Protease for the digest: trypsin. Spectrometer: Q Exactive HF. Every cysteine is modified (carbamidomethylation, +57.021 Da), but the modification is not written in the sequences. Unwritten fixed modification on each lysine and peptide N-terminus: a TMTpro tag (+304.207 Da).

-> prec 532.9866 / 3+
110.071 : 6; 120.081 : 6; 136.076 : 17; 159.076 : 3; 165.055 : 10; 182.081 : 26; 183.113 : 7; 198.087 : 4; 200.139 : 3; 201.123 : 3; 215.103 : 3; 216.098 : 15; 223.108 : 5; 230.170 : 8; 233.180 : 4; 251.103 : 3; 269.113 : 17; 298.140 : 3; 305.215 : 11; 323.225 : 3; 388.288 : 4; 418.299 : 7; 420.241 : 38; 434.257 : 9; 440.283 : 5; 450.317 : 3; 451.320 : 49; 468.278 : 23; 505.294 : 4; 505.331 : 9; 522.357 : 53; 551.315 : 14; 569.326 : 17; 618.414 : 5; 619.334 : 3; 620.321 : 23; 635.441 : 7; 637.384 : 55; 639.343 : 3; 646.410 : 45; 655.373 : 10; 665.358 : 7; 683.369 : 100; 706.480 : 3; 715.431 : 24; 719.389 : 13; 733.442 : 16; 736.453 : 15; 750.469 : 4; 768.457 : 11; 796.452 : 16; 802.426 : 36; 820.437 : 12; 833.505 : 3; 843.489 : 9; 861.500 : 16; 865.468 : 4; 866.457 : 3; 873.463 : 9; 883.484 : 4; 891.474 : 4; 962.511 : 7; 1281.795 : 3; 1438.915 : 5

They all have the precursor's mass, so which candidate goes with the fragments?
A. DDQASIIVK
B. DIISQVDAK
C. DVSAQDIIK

B, namely DIISQVDAK. Ion types: b and y; matched: 2 for A, 8 for B and 2 for C.

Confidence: 99%
Peak annotations:
y3: 637.384
y2: 522.357
y1: 451.320
b3: 646.410
b1: 420.241
b4-H2O: 715.431
b5: 861.500
b4: 733.442
y4: 736.453
cleaved tag: 305.215
a2: 505.331
b5-H2O: 843.489
a3: 618.414
a5: 833.505